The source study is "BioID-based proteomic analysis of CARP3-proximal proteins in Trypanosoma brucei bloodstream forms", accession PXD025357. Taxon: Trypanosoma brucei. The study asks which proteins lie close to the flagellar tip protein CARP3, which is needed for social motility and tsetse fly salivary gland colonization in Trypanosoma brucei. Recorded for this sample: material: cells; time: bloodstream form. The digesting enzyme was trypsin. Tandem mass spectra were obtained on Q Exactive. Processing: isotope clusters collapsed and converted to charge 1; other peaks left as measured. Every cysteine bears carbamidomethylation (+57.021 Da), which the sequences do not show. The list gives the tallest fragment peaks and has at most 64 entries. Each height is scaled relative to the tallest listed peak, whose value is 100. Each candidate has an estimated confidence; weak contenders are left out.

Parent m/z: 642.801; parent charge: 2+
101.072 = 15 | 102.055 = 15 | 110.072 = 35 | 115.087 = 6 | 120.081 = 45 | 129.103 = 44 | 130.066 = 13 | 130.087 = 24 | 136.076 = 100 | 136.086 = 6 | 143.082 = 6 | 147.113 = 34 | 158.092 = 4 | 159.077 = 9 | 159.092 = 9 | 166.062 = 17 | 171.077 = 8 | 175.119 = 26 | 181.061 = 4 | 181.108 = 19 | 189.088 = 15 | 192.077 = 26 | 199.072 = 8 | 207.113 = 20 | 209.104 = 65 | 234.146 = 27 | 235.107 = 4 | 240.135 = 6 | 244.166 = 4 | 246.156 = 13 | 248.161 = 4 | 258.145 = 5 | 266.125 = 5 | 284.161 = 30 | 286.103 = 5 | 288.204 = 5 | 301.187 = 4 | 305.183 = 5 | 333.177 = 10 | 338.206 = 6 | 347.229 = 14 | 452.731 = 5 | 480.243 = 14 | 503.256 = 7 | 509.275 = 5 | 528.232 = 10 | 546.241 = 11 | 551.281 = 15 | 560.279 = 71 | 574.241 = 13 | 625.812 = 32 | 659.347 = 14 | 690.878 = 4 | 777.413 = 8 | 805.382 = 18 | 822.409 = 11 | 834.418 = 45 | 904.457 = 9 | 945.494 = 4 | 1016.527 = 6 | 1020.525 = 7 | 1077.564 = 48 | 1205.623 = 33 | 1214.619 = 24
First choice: ESSFGDESVISK - very likely
PTMs: none
Formula: C54H85N13O23
Calculated mass: 1283.5881 Da
Explained intensity: 25%
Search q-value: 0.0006
Protein match: Microtubule-associated protein, putative (Tb10.406.0650, Q389U9)
Position in protein: 2062-2073
Organism: Trypanosoma brucei
Precursor neutral mass: 1283.587 Da
Residues the ladder does not order: E1-F4, D6-V9
Peak labels: 102.055 [a1] | 120.081 [immonium F] | 129.103 [y1-H2O] | 130.087 [y1-NH3] | 147.113 [y1] | 189.088 [a2] | 199.072 [b2-H2O] | 234.146 [y2] | 286.103 [b3-H2O] | 347.229 [y3] | 777.413 [y7] | 834.418 [y8]